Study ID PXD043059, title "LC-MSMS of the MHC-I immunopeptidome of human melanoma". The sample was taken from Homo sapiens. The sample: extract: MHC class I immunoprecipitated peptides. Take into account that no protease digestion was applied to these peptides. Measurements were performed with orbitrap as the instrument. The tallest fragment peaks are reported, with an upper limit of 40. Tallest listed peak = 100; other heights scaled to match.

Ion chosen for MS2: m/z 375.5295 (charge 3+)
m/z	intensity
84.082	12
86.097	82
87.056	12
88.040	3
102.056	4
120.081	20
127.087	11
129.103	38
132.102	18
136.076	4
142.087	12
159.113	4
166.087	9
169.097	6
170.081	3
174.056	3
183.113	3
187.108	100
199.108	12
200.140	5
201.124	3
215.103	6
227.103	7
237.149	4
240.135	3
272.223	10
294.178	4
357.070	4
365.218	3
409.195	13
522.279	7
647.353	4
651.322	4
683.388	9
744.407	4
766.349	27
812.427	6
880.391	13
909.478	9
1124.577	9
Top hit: RHDLEDNLL - 99%
Modified residues: none
Elemental formula: C47H77N15O17
Precursor error: +4.0 ppm
Share of listed intensity explained: 38%
Bond coverage: 6 of 8
Source protein: Sperm-associated antigen 5 (SPAG5, Q96R06)
Organism: Homo sapiens
Residues whose order the peaks leave open: R1-D3
Fragment ions:
86.097 → Imm-L/I
87.056 → Imm-N
88.040 → Imm-D
102.056 → Imm-E
132.102 → y1
409.195 → b3
522.279 → b4
651.322 → b5
766.349 → b6
880.391 → b7
1124.577 → precursor